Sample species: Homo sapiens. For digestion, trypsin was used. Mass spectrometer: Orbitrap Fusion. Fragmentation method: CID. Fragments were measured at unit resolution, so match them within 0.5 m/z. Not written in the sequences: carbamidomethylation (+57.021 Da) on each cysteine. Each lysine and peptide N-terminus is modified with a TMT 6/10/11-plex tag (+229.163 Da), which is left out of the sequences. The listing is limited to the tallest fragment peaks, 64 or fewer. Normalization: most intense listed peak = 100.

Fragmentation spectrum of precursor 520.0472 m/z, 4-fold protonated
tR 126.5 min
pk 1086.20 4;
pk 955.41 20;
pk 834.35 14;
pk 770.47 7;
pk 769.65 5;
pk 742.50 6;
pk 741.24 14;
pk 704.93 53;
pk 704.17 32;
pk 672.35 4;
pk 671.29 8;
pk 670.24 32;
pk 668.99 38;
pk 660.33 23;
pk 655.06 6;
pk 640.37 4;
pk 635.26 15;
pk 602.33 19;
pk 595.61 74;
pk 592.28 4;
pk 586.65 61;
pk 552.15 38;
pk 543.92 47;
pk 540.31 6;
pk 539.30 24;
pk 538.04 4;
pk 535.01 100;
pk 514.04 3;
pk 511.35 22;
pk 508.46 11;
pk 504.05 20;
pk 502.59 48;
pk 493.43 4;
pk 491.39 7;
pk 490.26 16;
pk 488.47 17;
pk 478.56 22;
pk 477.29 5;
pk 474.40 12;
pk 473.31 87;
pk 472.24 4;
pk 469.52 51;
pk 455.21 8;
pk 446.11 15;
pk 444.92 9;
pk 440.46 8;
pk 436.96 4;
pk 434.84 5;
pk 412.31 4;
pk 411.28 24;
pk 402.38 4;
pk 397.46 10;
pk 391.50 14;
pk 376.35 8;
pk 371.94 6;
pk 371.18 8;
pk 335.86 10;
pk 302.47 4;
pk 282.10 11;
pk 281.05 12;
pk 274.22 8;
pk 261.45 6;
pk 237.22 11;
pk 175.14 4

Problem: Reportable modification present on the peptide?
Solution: None to report.

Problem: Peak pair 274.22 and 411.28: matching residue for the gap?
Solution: Here the gap is 137.06, a match for histidine (H) with its residue mass of 137.06.

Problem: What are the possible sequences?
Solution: SKESLVSFAMQHVR
Certainty: high, 99%

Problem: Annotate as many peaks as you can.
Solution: 175.14 y1, 274.22 y2, 411.28 y3, 539.30 y4, 335.86 y5^2, 741.24 y6, 371.18 y6^2, 444.92 y7^2, 488.47 y8^2, 538.04 y9^2, 402.38 b3^2, 446.11 b4^2, 502.59 b5^2, 552.15 b6^2, 595.61 b7^2, 668.99 b8^2, 704.17 b9^2, 834.35 b11^2, 602.33 b12^3, 635.26 b13^3, 586.65 b7-H2O^2, 660.33 b8-NH3^2 or b8-H2O^2, 412.31 y3 M+1, 540.31 y4 M+1